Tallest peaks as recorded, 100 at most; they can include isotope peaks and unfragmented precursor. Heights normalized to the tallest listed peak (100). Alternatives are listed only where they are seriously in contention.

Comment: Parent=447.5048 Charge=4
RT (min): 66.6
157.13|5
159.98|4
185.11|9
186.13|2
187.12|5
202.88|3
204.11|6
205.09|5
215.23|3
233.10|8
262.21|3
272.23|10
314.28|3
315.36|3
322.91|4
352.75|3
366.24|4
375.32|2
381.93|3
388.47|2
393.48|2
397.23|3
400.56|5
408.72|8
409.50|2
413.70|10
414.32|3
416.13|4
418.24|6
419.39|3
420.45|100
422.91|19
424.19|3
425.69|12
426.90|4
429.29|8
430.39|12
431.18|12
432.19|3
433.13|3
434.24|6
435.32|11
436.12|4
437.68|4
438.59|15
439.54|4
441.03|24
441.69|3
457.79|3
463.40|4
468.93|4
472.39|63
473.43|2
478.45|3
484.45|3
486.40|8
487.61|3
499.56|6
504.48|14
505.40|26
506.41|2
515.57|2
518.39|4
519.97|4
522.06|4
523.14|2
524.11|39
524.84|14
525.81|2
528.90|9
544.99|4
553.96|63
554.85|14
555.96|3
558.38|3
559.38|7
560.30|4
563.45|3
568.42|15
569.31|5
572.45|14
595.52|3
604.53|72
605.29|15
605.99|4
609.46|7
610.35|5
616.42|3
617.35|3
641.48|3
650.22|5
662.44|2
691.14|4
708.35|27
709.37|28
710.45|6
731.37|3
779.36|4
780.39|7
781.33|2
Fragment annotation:
mz,ion
553.96,y14³⁺
472.39,y8²⁺ or b8²⁺
422.91,y7²⁺ or b7²⁺
572.45,y10²⁺
435.32,y11³⁺
413.70,b7-H2O²⁺ or y7-H2O²⁺
528.90,y9²⁺
731.37,b6
Match: KILEC(cam)SLVTPEELKK (prob. 0.90)
Modifications: carbamidomethylation on C5; Monoisotopic mass: 1785.9910 Da; Error: -0.5 ppm; Backbone bonds with an ion: 4 of 14; Observed mass: 1785.990 Da

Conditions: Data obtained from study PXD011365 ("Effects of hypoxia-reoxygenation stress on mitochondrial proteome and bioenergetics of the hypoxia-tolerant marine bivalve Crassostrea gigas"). The specimen is from Magallana gigas. Sample conditions: material: gill mitochondria; extract: phosphoprotein-enriched mitochondrial proteins. Digestion: trypsin. Dissociation method: CID. Fragment m/z values are accurate only to about 0.5.